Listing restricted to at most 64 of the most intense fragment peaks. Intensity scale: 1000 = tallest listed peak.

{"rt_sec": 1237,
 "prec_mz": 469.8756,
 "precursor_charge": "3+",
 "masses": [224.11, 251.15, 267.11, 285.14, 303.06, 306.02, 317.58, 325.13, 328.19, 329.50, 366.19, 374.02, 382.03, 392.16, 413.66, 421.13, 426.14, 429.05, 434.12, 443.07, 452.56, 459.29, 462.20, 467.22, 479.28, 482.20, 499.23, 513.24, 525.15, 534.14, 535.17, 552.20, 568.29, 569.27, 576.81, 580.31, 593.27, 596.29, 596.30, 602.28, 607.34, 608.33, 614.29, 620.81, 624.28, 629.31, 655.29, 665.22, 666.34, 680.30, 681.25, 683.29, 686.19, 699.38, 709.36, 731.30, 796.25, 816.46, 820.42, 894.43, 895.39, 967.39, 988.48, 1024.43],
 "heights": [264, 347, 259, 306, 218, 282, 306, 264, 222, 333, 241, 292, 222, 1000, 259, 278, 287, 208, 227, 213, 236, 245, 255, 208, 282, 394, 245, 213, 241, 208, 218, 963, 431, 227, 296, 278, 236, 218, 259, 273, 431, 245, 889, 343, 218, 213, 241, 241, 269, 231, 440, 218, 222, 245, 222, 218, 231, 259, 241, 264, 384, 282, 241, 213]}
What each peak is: y3 = 392.16, y4 = 552.20, y5 = 681.25, y7 = 895.39, y8 = 1024.43, b4 = 513.24, b5 = 614.29, y4-NH3 = 535.17, b3-H2O = 366.19, b5-H2O = 596.29, b6-H2O = 709.36
Proposed peptide: VFHETLEC[Carbamidomethyl]C[Carbamidomethyl]GR, 99%
Formula: C58H90N18O19S2 | Monoisotopic mass: 1406.6071 Da | Error: -1.5 ppm | Share of listed intensity explained: 26% | Bond coverage: 6 of 10 | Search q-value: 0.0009

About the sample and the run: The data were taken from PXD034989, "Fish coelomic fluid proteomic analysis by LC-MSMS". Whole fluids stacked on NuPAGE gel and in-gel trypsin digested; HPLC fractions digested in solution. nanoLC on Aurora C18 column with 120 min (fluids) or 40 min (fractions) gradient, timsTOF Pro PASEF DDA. Digestion was done with trypsin. Recorded on timsTOF Pro.